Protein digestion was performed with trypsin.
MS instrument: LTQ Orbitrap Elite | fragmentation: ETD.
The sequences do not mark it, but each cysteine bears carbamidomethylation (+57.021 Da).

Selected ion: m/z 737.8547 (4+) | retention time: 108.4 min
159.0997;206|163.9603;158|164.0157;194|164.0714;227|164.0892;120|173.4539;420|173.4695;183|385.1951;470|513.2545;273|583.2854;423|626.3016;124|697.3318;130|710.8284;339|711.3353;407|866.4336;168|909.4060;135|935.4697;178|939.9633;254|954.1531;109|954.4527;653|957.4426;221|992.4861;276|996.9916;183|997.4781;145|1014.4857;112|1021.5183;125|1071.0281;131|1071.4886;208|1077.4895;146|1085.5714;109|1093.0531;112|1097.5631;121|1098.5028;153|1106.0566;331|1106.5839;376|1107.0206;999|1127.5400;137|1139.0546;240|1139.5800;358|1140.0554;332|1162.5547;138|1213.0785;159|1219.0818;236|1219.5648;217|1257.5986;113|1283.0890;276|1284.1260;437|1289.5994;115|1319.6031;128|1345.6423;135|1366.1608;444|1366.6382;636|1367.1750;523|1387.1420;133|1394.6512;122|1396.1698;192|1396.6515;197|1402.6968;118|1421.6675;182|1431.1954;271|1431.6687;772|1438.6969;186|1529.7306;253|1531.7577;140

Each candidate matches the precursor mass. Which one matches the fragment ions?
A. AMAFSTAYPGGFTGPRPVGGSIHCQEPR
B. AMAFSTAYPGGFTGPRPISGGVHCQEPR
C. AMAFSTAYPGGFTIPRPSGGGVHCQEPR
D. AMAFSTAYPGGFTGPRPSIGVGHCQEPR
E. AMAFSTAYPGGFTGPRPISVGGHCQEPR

Final answer: C, AMAFSTAYPGGFTIPRPSGGGVHCQEPR. Per candidate, the matched c and z ions number 20 for A, 22 for B, 25 for C, 21 for D and 20 for E.

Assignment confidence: very high, 99%
Annotated peaks: 159.0997 [z1]; 385.1951 [z3]; 513.2545 [z4]; 909.4060 [z7]; 710.8284 [z13++]; 866.4336 [z16++]; 939.9633 [z17++]; 996.9916 [z19++]; 1162.5547 [z22++]; 1213.0785 [z23++]; 1431.1954 [z27++]; 954.4527 [z27+++]; 626.3016 [c6]; 697.3318 [c7]; 957.4426 [c9]; 1014.4857 [c10]; 1071.4886 [c11]; 1319.6031 [c13]; 1529.7306 [c15]; 935.4697 [c18++]; 992.4861 [c20++]; 1139.0546 [c23++]; 1219.0818 [c24++]; 1283.0890 [c25++]; 1396.1698 [c27++]; 1421.6675 [z13+H]; 711.3353 [z13++ iso1]